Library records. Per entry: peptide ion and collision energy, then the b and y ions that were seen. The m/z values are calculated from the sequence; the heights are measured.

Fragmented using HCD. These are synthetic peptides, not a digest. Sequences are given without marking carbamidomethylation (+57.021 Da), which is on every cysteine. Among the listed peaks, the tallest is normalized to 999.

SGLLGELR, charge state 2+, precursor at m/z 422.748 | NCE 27
145.061	55	b2
175.119	41	y1
258.145	477	b3
288.203	180	y2
294.179	35	y5 2+
350.721	20	y6 2+
371.229	24	b4
379.232	2	y7 2+
417.246	45	y3
428.250	4	b5
474.267	999	y4
557.293	2	b6
587.351	826	y5
700.435	67	y6
757.457	40	y7

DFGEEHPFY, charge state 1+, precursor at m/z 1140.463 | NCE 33
182.081	19	y1
263.103	160	b2
320.124	171	b3
329.150	200	y2
426.202	442	y3
449.167	197	b4
563.261	147	y4
578.209	201	b5
692.304	50	y5
715.268	999	b6
812.321	94	b7
959.389	93	b8
1025.436	70	y8

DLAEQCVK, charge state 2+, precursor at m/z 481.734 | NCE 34
147.113	95	y1
229.118	521	b2
246.181	67	y2
300.155	65	b3
406.212	257	y3
534.270	217	y4
663.313	332	y5
734.350	999	y6

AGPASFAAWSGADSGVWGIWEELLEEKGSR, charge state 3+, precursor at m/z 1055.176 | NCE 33
129.066	28	b2
175.119	256	y1
226.119	677	b3
262.151	85	y2
297.156	328	b4
319.172	496	y3
353.180	40	y6 2+
384.188	244	b5
447.267	395	y4
466.264	61	y8 2+
530.785	79	y9 2+
531.256	190	b6
576.310	473	y5
595.307	46	y10 2+
602.293	265	b7
673.330	305	b8
688.346	296	y11 2+
705.353	494	y6
744.888	69	y12 2+
773.399	130	y13 2+
818.437	458	y7
859.410	198	b9
866.439	257	y14 2+
915.973	67	y15 2+
931.521	341	y8
944.484	56	y16 2+
946.442	120	b10
988.000	147	y17 2+
1045.513	100	y18 2+
1060.563	428	y9
1109.542	293	y20 2+
1153.058	384	y21 2+
1189.606	505	y10
1246.098	256	y22 2+
1281.617	204	y23 2+
1317.135	128	y24 2+
1375.685	999	y11
1390.669	90	y25 2+
1432.649	64	b16
1434.185	80	y26 2+
1488.769	143	y12
1545.791	571	y13
1731.870	408	y14

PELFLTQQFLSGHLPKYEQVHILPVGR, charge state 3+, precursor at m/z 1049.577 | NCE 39
175.119	98	y1
227.103	999	b2
232.140	39	y2
340.187	552	b3
428.262	392	y4
487.255	164	b4
541.346	259	y5
600.339	57	b5
654.430	133	y6
655.864	21	y11 2+
701.387	23	b6
719.912	22	y12 2+
768.438	94	y13 2+
791.489	259	y7
890.557	71	y8
893.510	23	y15 2+
922.021	27	y16 2+
1018.616	90	y9
1147.658	77	y10
1274.195	24	y22 2+
1310.722	113	y11
1438.817	45	y12
1535.869	570	y13
1648.953	71	y14
1843.034	26	y16

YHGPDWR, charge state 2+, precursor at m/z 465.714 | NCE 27
175.119	34	y1
287.143	1	y4 2+
301.130	922	b2
315.653	1	y5 2+
358.151	114	b3
361.198	992	y2
384.183	715	y6 2+
476.225	13	y3
570.231	210	b5
573.278	97	y4
630.299	999	y5
756.310	6	b6
767.358	23	y6

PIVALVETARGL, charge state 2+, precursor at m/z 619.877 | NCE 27
132.102	4	y1
189.123	11	y2
211.144	859	b2
310.213	566	b3
345.224	51	y3
381.250	550	b4
416.262	81	y4
429.756	9	y8 2+
494.334	359	b5
514.809	19	y10 2+
517.309	189	y5
525.819	167	b10 2+
554.330	36	b11 2+
593.402	154	b6
646.352	542	y6
722.445	47	b7
745.420	775	y7
823.492	20	b8
858.504	509	y8
894.529	6	b9
929.541	745	y9
1028.610	999	y10
1050.631	7	b10
1141.694	81	y11

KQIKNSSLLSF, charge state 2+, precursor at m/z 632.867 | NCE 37
166.086	999	y1
253.118	897	y2
257.161	84	b2
350.211	29	b6 2+
370.245	329	b3
393.727	52	b7 2+
498.340	79	b4
612.383	67	b5
699.415	66	b6
786.447	136	b7
899.531	359	b8
1012.615	139	b9

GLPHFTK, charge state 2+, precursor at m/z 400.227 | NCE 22
147.113	18	y1
171.113	133	b2
248.160	6	y2
266.648	5	y4 2+
268.166	3	b3
315.174	999	y5 2+
371.716	11	y6 2+
395.229	32	y3
405.224	7	b4
532.288	36	y4
552.293	7	b5
629.341	493	y5
653.341	12	b6

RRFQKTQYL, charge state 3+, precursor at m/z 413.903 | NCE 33
132.102	400	y1
157.108	43	b2 2+
294.672	193	b4 2+
295.165	288	y2
358.719	200	b5 2+
409.243	159	b6 2+
473.272	999	b7 2+
554.804	275	b8 2+
588.336	91	b4
945.538	47	b7

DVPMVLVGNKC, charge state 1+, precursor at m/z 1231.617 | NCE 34
179.048	91	y1
215.103	71	b2
307.143	388	y2
312.155	487	b3
421.186	221	y3
443.196	714	b4
478.208	744	y4
542.264	999	b5
577.276	574	y5
655.348	671	b6
690.360	473	y6
754.417	143	b7
789.429	169	y7
811.438	46	b8
920.469	29	y8
1017.522	498	y9
1116.590	46	y10

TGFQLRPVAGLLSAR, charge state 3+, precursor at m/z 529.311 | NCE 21
159.076	174	b2
223.640	33	y4 2+
246.156	31	y2
280.182	47	y5 2+
306.145	163	b3
308.692	46	y6 2+
333.188	232	y3
352.198	214	b6 2+
400.724	40	b7 2+
434.203	118	b4
442.272	222	y9 2+
446.272	326	y4
450.259	146	b8 2+
485.777	201	b9 2+
514.288	147	b10 2+
520.322	350	y10 2+
547.287	42	b5
559.356	57	y5
570.830	171	b11 2+
576.864	661	y11 2+
616.378	219	y6
627.372	108	b12 2+
640.893	999	y12 2+
670.888	22	b13 2+
687.415	189	y7
703.389	121	b6
714.428	573	y13 2+
742.938	352	y14 2+
786.483	26	y8
883.536	181	y9
899.510	41	b8
970.547	40	b9
1027.568	90	b10
1140.652	44	b11

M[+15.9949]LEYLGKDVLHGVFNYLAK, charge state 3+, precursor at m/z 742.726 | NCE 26
147.113	282	y1
218.150	323	y2
261.127	762	b2
331.234	83	y3
390.169	662	b3
494.297	62	y4
524.782	777	y9 2+
533.268	47	b9 2+
553.233	253	b4
581.324	83	y10 2+
608.340	49	y5
630.859	314	y11 2+
658.339	354	b11 2+
666.317	176	b5
686.850	189	b12 2+
688.372	120	y12 2+
723.338	37	b6
736.384	202	b13 2+
752.420	90	y13 2+
755.409	301	y6
780.930	713	y14 2+
809.919	45	b14 2+
837.472	596	y15 2+
854.477	166	y7
866.940	195	b15 2+
911.499	999	y8
919.004	843	y16 2+
948.472	223	b16 2+
966.460	205	b8
983.525	968	y17 2+
1005.014	149	b17 2+
1040.067	133	y18 2+
1048.557	314	y9
1065.529	176	b9
1161.641	95	y10
1178.613	219	b10
1260.710	30	y11
1375.737	36	y12